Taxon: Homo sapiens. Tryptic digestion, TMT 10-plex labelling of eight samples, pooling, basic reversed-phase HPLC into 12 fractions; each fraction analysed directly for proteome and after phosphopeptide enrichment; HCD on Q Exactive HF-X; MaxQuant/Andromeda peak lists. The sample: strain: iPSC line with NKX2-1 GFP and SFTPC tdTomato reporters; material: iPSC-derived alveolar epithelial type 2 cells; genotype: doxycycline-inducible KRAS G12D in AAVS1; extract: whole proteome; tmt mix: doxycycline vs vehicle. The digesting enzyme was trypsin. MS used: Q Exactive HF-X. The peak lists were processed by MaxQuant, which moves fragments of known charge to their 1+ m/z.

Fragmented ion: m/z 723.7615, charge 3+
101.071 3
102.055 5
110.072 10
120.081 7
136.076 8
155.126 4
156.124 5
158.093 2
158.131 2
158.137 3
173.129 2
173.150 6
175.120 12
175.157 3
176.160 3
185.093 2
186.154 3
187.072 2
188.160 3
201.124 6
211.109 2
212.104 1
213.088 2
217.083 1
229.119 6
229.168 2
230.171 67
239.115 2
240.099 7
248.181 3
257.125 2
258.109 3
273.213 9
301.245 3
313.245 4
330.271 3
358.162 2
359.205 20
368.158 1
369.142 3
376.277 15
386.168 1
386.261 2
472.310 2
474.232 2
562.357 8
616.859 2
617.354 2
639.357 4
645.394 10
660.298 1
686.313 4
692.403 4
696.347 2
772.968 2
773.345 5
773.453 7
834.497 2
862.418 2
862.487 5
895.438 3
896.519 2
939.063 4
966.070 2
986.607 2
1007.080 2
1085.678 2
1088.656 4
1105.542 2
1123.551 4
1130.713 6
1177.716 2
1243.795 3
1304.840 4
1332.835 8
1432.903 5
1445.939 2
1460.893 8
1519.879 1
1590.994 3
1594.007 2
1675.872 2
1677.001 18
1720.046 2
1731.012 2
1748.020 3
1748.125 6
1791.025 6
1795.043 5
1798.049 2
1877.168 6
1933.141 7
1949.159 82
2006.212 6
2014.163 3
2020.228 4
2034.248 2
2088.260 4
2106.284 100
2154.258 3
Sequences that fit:
1. VEEFK[+229.1629]LK[+229.1629]QM[+15.9949]WK[+229.1629] (probable)
Mods: a TMT 6/10/11-plex tag on K5, a TMT 6/10/11-plex tag on K7, oxidation on M9 and a TMT 6/10/11-plex tag on K11; Chemical formula: C93[13C]12H168N19[15N]3O24S; Calculated mass: 2168.2636 Da; Backbone bonds with an ion: 7 of 10; Protein match: Isocitrate dehydrogenase [NADP] cytoplasmic (IDH1, O75874); Position in protein: 83-93; Precursor neutral mass: 2168.263 Da; Order taken from the database: V1-E2, F4-K5, L6-K7
What each peak is: 376.277 [y1]; 562.357 [y2]; 229.119 [b2]; 358.162 [b3]; 862.487 [b5]; 1332.835 [b7]; 1460.893 [b8]; 645.394 [y3-CH4SO]; 773.453 [y4-CH4SO]; 1130.713 [y5-CH4SO]; 1243.795 [y6-CH4SO]; 1748.125 [y8-CH4SO]; 1877.168 [y9-CH4SO]; 2006.212 [y10-CH4SO]; 211.109 [b2-H2O]; 201.124 [a2]; 834.497 [a5]; 1304.840 [a7]; 1432.903 [a8]; 101.071 [immonium Q]; 102.055 [immonium E]; 120.081 [immonium F]; 230.171 [cleaved tag]